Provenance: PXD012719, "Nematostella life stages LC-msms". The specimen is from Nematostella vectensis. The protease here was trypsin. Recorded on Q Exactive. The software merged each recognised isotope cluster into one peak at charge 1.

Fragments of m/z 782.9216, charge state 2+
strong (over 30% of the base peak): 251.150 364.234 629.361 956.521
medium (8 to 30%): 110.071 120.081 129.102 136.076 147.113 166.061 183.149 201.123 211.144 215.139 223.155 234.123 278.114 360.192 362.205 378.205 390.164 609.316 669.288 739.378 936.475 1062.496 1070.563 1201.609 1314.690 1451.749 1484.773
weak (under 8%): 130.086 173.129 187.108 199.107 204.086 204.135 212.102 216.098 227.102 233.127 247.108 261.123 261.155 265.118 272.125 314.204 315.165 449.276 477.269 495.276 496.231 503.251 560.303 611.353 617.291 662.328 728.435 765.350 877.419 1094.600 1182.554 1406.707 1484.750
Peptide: IHLMNPMVPGLTGGK, very strong
PTMs: none | Formula: C69H117N19O18S2 | Monoisotopic mass: 1563.8265 Da | Precursor error: +1.3 ppm | Share of listed intensity explained: 60% | Backbone bonds with an ion: 11 of 14 | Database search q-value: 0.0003 | Protein: Tyrosine--tRNA ligase (NEMVEDRAFT_v1g217910, A7SV20) | Location: 213-227 | Protein's organism: Nematostella vectensis | Neutral mass: 1563.829 Da | Order taken from the database: P6-M7, P9-L11
Ions assigned: y7+ (629.361), b2+ (251.150), b3+ (364.234), y10+ (956.521), y13+ (1314.690), y12+ (1201.609), imm H (110.071), y1-H2O+ (129.102), b5+ (609.316), y11+ (1070.563), a2+ (223.155), y14+ (1451.749), b8+ (936.475), y1+ (147.113), y4+ (362.205), internal LT (215.139), y3+ (261.155), b4-H2O+ (477.269), y8+ (728.435), b4+ (495.276), y2-NH3+ (187.108), y7-H2O+ (611.353), y1-NH3+ (130.086), internal HLMN (496.231), internal TGG (216.098), y2+ (204.135), internal NP (212.102)